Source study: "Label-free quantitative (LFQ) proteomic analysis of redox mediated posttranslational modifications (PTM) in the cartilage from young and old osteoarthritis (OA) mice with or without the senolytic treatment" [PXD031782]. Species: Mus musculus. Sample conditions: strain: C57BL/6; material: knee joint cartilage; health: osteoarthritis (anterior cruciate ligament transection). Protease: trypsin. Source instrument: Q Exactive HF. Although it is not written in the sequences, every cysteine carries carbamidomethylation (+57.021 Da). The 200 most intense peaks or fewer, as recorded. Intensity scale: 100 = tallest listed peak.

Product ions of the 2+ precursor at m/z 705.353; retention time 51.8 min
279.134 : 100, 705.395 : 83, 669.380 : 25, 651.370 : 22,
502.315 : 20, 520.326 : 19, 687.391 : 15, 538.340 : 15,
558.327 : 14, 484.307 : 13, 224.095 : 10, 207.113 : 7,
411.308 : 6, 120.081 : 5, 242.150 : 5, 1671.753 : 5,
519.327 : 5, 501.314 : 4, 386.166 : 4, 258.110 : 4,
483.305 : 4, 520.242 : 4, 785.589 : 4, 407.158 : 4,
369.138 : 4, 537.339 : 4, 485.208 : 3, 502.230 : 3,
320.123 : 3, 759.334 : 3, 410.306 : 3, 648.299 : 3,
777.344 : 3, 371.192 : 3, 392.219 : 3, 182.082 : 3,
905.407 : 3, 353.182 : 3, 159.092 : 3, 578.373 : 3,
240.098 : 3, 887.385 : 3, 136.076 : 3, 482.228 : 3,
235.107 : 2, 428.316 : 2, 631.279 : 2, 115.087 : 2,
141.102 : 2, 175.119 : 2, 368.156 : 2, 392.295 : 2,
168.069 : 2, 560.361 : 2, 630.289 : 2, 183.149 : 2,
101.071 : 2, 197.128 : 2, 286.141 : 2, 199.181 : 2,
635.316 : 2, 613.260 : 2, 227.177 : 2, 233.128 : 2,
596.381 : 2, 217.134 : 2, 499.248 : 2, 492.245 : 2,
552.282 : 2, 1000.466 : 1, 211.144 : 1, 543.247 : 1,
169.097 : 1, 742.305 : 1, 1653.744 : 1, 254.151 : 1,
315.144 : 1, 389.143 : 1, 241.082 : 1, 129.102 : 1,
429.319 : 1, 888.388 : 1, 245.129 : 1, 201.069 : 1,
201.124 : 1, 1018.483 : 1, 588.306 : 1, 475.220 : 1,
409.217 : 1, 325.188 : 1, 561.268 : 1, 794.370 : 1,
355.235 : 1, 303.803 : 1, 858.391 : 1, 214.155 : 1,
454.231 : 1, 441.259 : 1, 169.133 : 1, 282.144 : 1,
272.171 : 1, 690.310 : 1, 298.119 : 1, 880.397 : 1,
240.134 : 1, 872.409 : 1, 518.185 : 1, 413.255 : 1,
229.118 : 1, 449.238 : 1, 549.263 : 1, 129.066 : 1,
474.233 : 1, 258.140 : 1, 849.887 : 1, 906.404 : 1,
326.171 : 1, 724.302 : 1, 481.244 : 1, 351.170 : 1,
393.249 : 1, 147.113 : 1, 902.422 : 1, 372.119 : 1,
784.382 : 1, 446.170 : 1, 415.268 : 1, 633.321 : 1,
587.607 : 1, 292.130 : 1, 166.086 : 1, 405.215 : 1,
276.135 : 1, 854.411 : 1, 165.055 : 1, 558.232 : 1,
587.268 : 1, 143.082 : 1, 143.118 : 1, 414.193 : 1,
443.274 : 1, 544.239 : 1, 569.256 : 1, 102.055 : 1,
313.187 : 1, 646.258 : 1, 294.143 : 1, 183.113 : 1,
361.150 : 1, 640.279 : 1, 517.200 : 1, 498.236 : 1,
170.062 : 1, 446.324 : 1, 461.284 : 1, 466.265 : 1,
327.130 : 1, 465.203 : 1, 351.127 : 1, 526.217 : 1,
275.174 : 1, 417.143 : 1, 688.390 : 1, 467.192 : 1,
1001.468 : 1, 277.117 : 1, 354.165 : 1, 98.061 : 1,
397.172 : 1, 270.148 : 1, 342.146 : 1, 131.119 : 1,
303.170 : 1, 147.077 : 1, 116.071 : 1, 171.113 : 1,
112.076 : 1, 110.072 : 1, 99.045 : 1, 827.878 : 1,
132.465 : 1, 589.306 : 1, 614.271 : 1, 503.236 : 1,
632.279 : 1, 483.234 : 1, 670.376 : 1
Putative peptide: SFGDLQEQILPY
Probability: 99%
Modified residues: none
Elemental formula: C65H96N14O21
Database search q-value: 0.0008
Protein: Collagen alpha-3(VI) chain (Col6a3, E9PWQ3)
Neutral mass: 1408.691 Da
Peptide ends: one end was not made by the enzyme
Order not shown by the fragments: S1-F2
Interpreted peaks: 279.13 y2 | 207.11 a2 | 120.08 imm F | 386.17 int. QEQ | 520.24 b5 | 407.16 b4 | 502.23 b5-H2O | 320.12 int. FGD | 759.33 b7-H2O | 648.30 b6 | 777.34 b7 | 371.19 int. LQE | 392.22 y3 | 182.08 y1 | 905.41 b8 | 353.18 int. LQE-H2O | 887.39 b8-H2O | 136.08 imm Y | 235.11 b2 | 631.28 b6-NH3 | 368.16 int. QEQ-H2O | 630.29 b6-H2O | 101.07 imm Q | 286.14 int. GDL | 499.25 int. LQEQ | 492.25 a5 | 1000.47 b9-H2O | 389.14 b4-H2O | 888.39 b8-H2O M+1 | 1018.48 b9 | 355.24 int. QIL | 906.40 b8 M+1 | 292.13 b3 | 102.06 imm E | 1001.47 b9-H2O M+1 | 503.24 b5-H2O M+1 | 632.28 b6-NH3 M+1